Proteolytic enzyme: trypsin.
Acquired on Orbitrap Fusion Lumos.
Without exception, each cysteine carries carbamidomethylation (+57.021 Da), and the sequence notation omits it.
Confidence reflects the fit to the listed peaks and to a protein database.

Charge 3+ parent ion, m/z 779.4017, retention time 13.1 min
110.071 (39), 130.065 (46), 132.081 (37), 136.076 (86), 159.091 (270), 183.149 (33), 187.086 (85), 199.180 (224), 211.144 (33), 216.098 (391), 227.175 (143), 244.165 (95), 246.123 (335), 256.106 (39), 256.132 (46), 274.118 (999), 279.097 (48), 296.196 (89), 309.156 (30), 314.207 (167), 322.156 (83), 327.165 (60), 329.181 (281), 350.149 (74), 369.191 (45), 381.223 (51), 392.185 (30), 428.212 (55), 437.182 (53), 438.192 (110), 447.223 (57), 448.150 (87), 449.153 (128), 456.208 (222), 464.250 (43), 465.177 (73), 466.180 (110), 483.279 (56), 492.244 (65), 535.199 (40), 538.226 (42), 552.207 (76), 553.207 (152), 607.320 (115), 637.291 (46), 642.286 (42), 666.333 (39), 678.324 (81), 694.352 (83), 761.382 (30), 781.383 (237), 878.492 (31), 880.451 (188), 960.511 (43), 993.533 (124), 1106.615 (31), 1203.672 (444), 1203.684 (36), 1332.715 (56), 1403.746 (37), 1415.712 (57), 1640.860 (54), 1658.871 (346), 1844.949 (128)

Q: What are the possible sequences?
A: TNLYWPGTAEPLLVSSPEHPK (prob. 99%)

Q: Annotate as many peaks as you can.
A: 244.165 [y2]; 381.223 [y3]; 607.320 [y5]; 694.352 [y6]; 781.383 [y7]; 880.451 [y8]; 993.533 [y9]; 1106.615 [y10]; 1203.672 [y11]; 1332.715 [y12]; 1403.746 [y13]; 1658.871 [y16]; 1844.949 [y17]; 216.098 [b2]; 329.181 [b3]; 492.244 [b4]; 678.324 [b5]; 1640.860 [y16-H2O]; 464.250 [a4]; 183.149 [int PL-CO]; 199.180 [int LL-CO]; 211.144 [int PL]; 227.175 [int LL]; 322.156 [int YW-CO]; 327.165 [int PGTA]; 350.149 [int YW]; 456.208 [int PGTAE]; 110.071 [H immonium]; 136.076 [Y immonium]; 159.091 [W immonium]

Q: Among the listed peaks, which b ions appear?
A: b2, b3, b4 and b5.

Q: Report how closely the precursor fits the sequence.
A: Error in ppm: -0.7 (calculated m/z 779.4022).

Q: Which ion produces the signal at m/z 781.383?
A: The peak at m/z 781.383 comes from y7, that is, the last 7 residues (SSPEHPK), charge 1+.

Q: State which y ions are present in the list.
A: y2, y3, y5, y6, y7, y8, y9, y10, y11, y12, y13, y16 and y17.